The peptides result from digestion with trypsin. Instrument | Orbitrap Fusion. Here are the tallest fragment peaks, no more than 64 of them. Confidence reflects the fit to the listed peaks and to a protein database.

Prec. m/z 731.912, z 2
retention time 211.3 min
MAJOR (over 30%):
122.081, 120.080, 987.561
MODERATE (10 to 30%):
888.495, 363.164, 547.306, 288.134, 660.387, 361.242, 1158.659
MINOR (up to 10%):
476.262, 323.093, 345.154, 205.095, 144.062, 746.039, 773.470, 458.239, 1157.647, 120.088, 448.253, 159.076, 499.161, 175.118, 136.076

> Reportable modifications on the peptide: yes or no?
Modifications to report: none.

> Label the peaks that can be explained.
361.242: y3 +LTK, 476.262: y4 +D, 547.306: y5 +A, 660.387: y6 +L, 773.470: y7 +I, 888.495: y8 +D, 159.076: b2 +GT, 363.164: b4 +FG, 288.134: b3-H2O, 345.154: b4-H2O, 458.239: b5-H2O, 205.095: int FG, 120.080: immonium F

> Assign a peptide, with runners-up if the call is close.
{"GTFGIVDILADLTK": "90%", "GTFGIVDILADITK": "10%"}
The sequence fits with Ile and with Leu.

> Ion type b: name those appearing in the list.
b2 and b4.